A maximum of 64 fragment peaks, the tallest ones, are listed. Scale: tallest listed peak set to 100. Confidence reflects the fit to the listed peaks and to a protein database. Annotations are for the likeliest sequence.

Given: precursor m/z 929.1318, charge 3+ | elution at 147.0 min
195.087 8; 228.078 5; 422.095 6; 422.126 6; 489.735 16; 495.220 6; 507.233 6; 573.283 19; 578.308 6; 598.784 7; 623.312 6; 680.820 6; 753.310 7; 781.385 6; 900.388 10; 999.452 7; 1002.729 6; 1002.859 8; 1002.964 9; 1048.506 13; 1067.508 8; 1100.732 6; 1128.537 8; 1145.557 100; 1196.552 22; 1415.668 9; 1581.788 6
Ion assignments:
1048.51 → y10+
1145.56 → y11+ +P
573.28 → y11++
195.09 → b2+ +GH
623.31 → b6+
781.39 → b8+ +SA
1067.51 → b12+
1196.55 → b13+ +E
598.78 → b13++
1128.54 → y11-NH3+
489.74 → b11-H2O++
495.22 → internal PPDNA
Peptide: GHIDSISAGTGAEFALLPPDNASGNFVK
Match confidence: probable, 90%
PTMs: none | Formula: C123H189N33O41 | Precursor mass error: +0.6 ppm | Share of listed intensity explained: 68% | Bond coverage: 7 of 27 | Organism: Chlorobaculum tepidum | Order not fixed by the main ion series: G1-H2, I3-I6, S7-A8, G9-A12, F14-L17, P19-K28

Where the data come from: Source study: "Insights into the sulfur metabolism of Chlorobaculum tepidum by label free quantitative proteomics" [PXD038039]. Taxonomy: Chlorobaculum tepidum TLS. Sample conditions: material: whole cell lysate; time: 20 hours post incubation. Digestion: trypsin. Fragmentation was carried out by HCD.